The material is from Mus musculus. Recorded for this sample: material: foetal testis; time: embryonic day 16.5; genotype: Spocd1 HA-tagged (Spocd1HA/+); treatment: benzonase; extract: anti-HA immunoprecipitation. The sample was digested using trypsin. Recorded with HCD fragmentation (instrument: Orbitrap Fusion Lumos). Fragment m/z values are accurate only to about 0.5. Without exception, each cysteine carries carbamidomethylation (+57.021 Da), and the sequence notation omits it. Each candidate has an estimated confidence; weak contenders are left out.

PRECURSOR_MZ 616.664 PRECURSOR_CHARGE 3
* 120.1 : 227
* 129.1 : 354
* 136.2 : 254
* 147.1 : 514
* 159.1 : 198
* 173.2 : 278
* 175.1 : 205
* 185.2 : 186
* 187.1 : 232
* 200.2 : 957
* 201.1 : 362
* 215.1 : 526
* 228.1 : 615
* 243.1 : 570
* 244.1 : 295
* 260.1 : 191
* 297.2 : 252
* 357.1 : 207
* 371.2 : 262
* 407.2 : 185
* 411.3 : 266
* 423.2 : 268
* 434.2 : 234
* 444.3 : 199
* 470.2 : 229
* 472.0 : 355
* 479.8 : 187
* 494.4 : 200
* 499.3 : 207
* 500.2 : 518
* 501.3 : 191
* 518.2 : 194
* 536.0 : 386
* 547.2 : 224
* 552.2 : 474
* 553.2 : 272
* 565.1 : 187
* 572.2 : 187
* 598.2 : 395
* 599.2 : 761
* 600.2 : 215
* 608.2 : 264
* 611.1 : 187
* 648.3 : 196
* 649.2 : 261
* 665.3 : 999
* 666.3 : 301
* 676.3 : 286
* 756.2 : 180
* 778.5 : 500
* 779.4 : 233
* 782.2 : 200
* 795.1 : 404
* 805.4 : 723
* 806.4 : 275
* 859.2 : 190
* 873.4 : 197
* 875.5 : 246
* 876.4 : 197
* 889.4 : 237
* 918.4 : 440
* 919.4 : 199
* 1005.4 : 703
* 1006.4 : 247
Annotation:
ion	m/z
y1	147.1
y2	260.1
y3	423.2
y4	552.2
y5	665.3
y6	778.5
b2	243.1
b3	371.2
b4	499.3
b7	756.2
b9(2+)	472.0
b14(2+)	795.1
y1-18	129.1
y5-17	648.3
a2	215.1
b10(2+) or y14(3+)	536.0
imm. Y	136.2
y5 iso1	666.3
y6 iso1	779.4
Best match: LEQKGAEADQIIEYLK
Reliability: 99%
Elemental formula: C82H134N20O28
Monoisotopic mass: 1846.9676 Da
Share of listed intensity explained: 35%
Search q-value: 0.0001
From protein: Aminoacyl tRNA synthase complex-interacting multifunctional protein 1 (Aimp1, P31230)
Residues: 11-26
Precursor neutral mass: 1846.970 Da
Order taken from the database: L1-E2, G5-E7, A8-D9